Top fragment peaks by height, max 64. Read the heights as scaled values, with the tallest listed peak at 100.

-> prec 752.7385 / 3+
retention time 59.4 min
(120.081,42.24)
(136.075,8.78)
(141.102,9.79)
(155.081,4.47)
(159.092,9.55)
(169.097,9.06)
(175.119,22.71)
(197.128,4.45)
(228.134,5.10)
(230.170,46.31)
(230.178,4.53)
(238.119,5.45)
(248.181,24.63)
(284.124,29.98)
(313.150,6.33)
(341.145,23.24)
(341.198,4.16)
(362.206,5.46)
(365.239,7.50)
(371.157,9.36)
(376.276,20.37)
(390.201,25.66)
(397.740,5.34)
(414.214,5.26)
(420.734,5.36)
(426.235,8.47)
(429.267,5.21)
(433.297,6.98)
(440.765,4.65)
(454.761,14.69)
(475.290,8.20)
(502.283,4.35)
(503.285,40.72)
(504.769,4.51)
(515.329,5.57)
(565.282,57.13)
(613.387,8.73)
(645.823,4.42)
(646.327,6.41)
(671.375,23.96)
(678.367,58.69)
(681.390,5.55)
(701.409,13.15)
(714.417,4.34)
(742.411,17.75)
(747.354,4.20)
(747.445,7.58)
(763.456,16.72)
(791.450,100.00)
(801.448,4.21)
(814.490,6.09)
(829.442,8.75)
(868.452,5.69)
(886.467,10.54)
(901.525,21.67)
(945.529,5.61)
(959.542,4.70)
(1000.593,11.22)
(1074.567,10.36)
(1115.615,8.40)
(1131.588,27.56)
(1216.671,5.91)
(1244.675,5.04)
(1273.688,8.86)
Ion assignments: 175.119: y1; 515.329: y4; 701.409: y5; 814.490: y6; 901.525: y7; 1000.593: y8; 1115.615: y9; 1216.671: y10; 1273.688: y11; 390.201: b1; 503.285: b2; 671.375: b4; 742.411: b5; 829.442: b6; 886.467: b7; 868.452: b7-H2O; 362.206: a1; 475.290: a2; 714.417: a5; 801.448: a6; 313.150: internal ASGP; 371.157: internal PGTD; 414.214: internal LWN; 159.092: imm W; 230.170: tag ion
Top candidate: [TMT6plex]-C[Carbamidomethyl]LPAASGPGTDVSLWNILR
Certainty: 0.99
Other candidates: nothing close
Monoisotopic mass: 2255.1935 Da; Precursor error: +0.1 ppm; Backbone bonds with an ion: 15 of 18; Taxon: Rattus norvegicus; Order not shown by the fragments: P3-A4, N16-L18

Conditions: Organism(s): Rattus norvegicus. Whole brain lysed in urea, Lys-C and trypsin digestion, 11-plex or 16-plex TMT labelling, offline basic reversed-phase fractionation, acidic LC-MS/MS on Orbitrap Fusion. The sample: material: whole brain. The digestion used trypsin. The mass spectrometer used was Orbitrap Fusion, with HCD as the fragmentation method.